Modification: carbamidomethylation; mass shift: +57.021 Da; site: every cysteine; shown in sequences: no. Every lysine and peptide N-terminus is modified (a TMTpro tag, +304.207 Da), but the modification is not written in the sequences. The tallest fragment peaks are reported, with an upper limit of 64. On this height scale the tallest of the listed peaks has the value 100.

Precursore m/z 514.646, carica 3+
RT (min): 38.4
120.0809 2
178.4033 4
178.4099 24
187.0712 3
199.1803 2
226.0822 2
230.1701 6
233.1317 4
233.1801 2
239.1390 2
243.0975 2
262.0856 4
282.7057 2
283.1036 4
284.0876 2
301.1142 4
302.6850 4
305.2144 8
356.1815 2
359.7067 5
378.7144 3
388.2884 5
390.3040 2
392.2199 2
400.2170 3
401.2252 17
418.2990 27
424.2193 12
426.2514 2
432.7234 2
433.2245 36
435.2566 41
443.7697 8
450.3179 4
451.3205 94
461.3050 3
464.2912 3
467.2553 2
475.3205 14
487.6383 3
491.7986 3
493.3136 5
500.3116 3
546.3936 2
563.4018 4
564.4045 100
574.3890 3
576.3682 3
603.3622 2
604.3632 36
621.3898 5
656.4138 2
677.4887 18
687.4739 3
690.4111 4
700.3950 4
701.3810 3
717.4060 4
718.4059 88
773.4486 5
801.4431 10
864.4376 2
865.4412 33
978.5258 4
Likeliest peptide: LGENM[+15.9949]ILK (prob. 99%)
Molecular formula: C56[13C]14H122N12[15N]4O19S
Intensity explained: 66%
Backbone bonds with an ion: 7 of 7
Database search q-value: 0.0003
Protein match: Elongation factor Ts, mitochondrial (TSFM, P43897)
Protein's organism: Homo sapiens
Observed mass: 1540.916 Da
Residues the ladder does not order: none
Annotated peaks:
120.0809 2 ?
178.4033 4 ?
178.4099 24 ?
187.0712 3 GE internal
199.1803 2 ?
226.0822 2 ?
230.1701 6 ?
233.1317 4 ?
233.1801 2 ?
239.1390 2 ?
243.0975 2 ?
262.0856 4 NM[+15.9949] internal
282.7057 2 y2^2
283.1036 4 GEN-H2O internal
284.0876 2 ?
301.1142 4 GEN internal
302.6850 4 ?
305.2144 8 tag ion
356.1815 2 ?
359.7067 5 ?
378.7144 3 ?
388.2884 5 ?
390.3040 2 a1
392.2199 2 ?
400.2170 3 ?
401.2252 17 ?
418.2990 27 b1
424.2193 12 ?
426.2514 2 ?
432.7234 2 ?
433.2245 36 ?
435.2566 41 ?
443.7697 8 ?
450.3179 4 ?
451.3205 94 y1
461.3050 3 ?
464.2912 3 ?
467.2553 2 ?
475.3205 14 b2
487.6383 3 ?
491.7986 3 ?
493.3136 5 precursor-CH4SO^3
500.3116 3 ?
546.3936 2 y2-H2O
563.4018 4 ?
564.4045 100 y2
574.3890 3 ?
576.3682 3 a3
603.3622 2 ?
604.3632 36 b3
621.3898 5 ?
656.4138 2 ?
677.4887 18 y3
687.4739 3 ?
690.4111 4 a4
700.3950 4 b4-H2O
701.3810 3 b4-NH3
717.4060 4 ?
718.4059 88 b4
773.4486 5 ?
801.4431 10 b5-CH4SO
864.4376 2 ?
865.4412 33 b5
978.5258 4 b6

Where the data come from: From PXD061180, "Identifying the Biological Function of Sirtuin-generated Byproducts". The sample is from Homo sapiens. Experimental condition: strain: HCT116; material: cell lysate; extract: soluble fraction after 48-58 °C heat gradient; multiplexed treatments: water control, O-acetyl-ADP-ribose, ADP-ribose, nicotinamide, NAD, AMP (1 mM each). Enzymatic digestion was performed using trypsin. Tandem mass spectra were obtained on Orbitrap Fusion Lumos by means of HCD fragmentation.